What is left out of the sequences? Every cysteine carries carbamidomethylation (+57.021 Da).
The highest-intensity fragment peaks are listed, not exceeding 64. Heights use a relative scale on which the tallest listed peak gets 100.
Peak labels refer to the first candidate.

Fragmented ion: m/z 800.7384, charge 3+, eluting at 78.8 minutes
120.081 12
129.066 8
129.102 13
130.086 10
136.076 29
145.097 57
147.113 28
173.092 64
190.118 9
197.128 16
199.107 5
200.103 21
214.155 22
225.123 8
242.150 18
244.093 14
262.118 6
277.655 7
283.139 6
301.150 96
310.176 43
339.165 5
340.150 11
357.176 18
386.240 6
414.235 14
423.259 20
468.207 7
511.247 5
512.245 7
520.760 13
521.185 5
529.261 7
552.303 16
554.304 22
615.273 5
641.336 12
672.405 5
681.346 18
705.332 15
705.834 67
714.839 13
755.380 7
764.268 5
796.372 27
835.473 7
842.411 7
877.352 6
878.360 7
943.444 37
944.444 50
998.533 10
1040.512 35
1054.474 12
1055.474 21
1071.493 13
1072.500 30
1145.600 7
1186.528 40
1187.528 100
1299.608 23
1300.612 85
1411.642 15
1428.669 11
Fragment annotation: y5 at 554.30, y5^2 at 277.66, y6 +S at 641.34, y7 +N at 755.38, y8 +S at 842.41, y10 +PT at 1040.51, y10^2 at 520.76, b6 at 672.41, b7 +Y at 835.47, b8 +Y at 998.53, b9 +F at 1145.60, y10-NH3^2 at 512.25, immonium F at 120.08, immonium Y at 136.08
Candidates, best first:
* KPVLAYYYFNTPTSNSPPNAR - 99%
Modified residues: none
Matched intensity: 14%
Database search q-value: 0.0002
Protein match: Xpg i-region protein (A0A0F7SG56)
Position in protein: 421-441
Protein's organism: Phaffia rhodozyma
Measured neutral mass: 2399.193 Da
Order not shown by the fragments: K1-Y6, N10-T11, P12-T13, P17-R21

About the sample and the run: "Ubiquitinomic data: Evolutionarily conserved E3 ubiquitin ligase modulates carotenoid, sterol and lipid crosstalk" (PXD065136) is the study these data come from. The sample is from Phaffia rhodozyma. The peptides result from digestion with trypsin. Mass spectrometer: Q Exactive HF-X. Fragmentation method: HCD.